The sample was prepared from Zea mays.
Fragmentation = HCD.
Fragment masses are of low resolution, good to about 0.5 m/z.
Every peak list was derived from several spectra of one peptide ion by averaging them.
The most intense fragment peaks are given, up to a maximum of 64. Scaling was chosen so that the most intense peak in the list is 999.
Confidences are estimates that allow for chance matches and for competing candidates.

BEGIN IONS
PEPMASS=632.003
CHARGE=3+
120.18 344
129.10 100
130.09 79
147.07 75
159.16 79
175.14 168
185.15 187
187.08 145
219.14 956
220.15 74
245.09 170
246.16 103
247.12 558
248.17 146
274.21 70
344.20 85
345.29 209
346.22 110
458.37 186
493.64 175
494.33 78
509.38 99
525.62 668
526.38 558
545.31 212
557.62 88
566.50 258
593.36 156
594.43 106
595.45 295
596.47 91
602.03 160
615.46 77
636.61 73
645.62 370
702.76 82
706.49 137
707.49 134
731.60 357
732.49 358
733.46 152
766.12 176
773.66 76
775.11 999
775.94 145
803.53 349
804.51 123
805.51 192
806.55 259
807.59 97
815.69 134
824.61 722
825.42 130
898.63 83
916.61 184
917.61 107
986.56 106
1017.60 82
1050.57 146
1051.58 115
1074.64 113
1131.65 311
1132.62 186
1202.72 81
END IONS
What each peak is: 175.14: y1 +R | 274.21: y2 +V | 345.29: y3 +A | 458.37: y4 +L | 595.45: y5 +H | 732.49: y6 +H | 803.53: y7 +A | 916.61: y8 +I | 1017.60: y9 +T | 509.38: y9++ | 1074.64: y10 +G | 1131.65: y11 +G | 566.50: y11++ | 1202.72: y12 +A | 602.03: y12++ | 645.62: y13++ +S | 731.60: y15++ +GD | 775.11: y16++ +S | 824.61: y17++ +V | 247.12: b2 +VF | 636.61: y13-H2O++ | 766.12: y16-H2O++ | 219.14: a2 | 120.18: imm. F | 596.47: y5 M+1 | 733.46: y6 M+1 | 804.51: y7 M+1 | 917.61: y8 M+1 | 1132.62: y11 M+1
Assignment: VFVSGDSAGGTIAHHLAVR [0.99]
Modifications: none; Matched intensity: 61%; Backbone bonds with an ion: 16 of 18; Order not fixed by the main ion series: V1-F2, G5-D6